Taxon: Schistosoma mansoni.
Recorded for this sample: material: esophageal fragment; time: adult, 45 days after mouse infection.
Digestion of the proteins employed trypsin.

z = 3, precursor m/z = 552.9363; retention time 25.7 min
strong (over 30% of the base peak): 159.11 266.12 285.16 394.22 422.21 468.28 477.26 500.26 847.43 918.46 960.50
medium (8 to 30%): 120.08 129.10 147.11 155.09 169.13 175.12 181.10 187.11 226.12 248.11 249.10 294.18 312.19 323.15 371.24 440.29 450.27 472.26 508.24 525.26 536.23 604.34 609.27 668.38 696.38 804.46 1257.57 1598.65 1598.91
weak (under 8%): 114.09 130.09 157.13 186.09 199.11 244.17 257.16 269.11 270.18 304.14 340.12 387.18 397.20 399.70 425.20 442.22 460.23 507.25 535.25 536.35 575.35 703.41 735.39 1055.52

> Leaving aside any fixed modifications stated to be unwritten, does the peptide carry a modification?
No modification to report.

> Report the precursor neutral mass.
The value is 1655.787 Da, the product of (m/z − 1.00728) and 3.

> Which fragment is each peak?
{"175.12": "y1 +R", "604.34": "y5", "847.43": "y7 +NE", "918.46": "y8 +A", "1055.52": "y9 +H", "1257.57": "y11 +SD", "187.11": "b2 +SV", "159.11": "a2"}

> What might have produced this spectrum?
#1 SVNVSDHANESTQLR, probability 99%

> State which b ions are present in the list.
b2.

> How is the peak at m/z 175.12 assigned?
At m/z 175.12 the ion is y1, which denotes the last residue (R), charge 1+.

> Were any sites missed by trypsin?
Zero missed sites.